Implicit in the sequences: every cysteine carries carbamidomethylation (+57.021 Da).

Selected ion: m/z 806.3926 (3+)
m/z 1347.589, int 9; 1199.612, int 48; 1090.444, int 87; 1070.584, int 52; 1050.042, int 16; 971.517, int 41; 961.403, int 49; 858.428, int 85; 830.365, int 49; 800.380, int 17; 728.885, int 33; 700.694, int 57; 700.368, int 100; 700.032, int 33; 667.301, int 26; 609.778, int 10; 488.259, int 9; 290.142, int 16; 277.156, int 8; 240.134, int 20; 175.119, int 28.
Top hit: RSIGEVTDIVEKEMYTFEDR, near certain, 99%
Molecular formula: C104H165N27O37S
Error: -0.9 ppm
Explained intensity: 69%
Backbone bonds with an ion: 10 of 19
Protein match: Histidine--tRNA ligase (hisS, Q88PJ6)
Location: 54-73
Order not fixed by the main ion series: R1-D8, T16-E18
Matched peaks: y1 +R (175.119); y2 +D (290.142); y5 +TFE (667.301); y6 +Y (830.365); y7 +M (961.403); y8 +E (1090.444); y9 2+ +K (609.778); y10 +E (1347.589); b8 (858.428); b9 +I (971.517); b10 +V (1070.584); b11 +E (1199.612); b13 2+ +KE (728.885); precursor-H2O 3+ (800.380)

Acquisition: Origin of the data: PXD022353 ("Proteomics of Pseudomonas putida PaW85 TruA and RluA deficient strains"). The sample material stems from Pseudomonas putida KT2440. Recorded for this sample: strain: PaW85 (KT2440 isogenic); material: whole cells; genotype: truA deletion; medium: M9 glucose + casamino acids; time: mid-log phase. Digestion: trypsin. Mass spectrometer used: LTQ Orbitrap XL.